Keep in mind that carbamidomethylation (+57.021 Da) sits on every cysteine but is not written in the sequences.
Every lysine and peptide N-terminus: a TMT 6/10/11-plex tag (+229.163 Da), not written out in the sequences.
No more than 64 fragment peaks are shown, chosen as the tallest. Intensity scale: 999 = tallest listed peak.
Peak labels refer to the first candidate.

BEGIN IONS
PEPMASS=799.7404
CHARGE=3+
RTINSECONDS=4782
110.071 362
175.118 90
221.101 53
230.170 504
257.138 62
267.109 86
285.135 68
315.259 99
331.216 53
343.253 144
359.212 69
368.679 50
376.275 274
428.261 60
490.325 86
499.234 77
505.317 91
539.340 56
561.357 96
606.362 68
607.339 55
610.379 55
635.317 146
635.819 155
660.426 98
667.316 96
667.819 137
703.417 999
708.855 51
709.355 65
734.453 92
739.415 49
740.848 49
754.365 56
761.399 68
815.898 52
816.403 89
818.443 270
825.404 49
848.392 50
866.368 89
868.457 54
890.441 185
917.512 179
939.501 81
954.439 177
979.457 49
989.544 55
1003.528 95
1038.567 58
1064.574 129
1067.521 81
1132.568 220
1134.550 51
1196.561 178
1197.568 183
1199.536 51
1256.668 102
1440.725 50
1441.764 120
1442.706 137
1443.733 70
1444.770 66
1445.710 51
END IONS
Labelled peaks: y(1) +K = 376.275 | y(2) +E = 505.317 | y(3) +T = 606.362 | y(4) +P = 703.417 | y(5) +D = 818.443 | y(6) +V = 917.512 | y(7) +F = 1064.574 | b(1) +E = 359.212 | b(4) +FTM[Oxidation] = 754.365 | b(5) +A = 825.404 | b(6) +E = 954.439 | b(7) +I = 1067.521 | b(8) +E = 1196.561 | b(9)²⁺ +H = 667.316 | b(10)²⁺ +F = 740.848 | b(5)-CH4SO = 761.399 | b(6)-CH4SO = 890.441 | b(7)-CH4SO = 1003.528 | b(8)-CH4SO = 1132.568 | a(1) = 331.216 | int. HF-CO = 257.138 | int. EH = 267.109 | int. HF = 285.135 | immonium H = 110.071 | tag ion = 230.170 | b(9)²⁺ 13C = 667.819 | b(8) 13C = 1197.568
Candidate peptides: {"EFTM[Oxidation]AEIEHFVDPTEK": "firm"}
Molecular formula: C102[13C]8H167N21[15N]2O34S
Theoretical neutral mass: 2396.1976 Da
Error: +0.8 ppm
Matched intensity: 63%
Backbone bonds with an ion: 13 of 15
Protein's organism: Mus musculus
Order taken from the database: F2-M4

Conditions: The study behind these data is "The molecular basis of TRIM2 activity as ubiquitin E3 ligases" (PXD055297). Species listed for the study: Homo sapiens and Mus musculus. Sample conditions: method: TMT isobaric labelling, high pH reversed-phase fractionation, nanoLC-MS/MS DDA; fraction: fraction 11. Digested with trypsin. These are HCD spectra.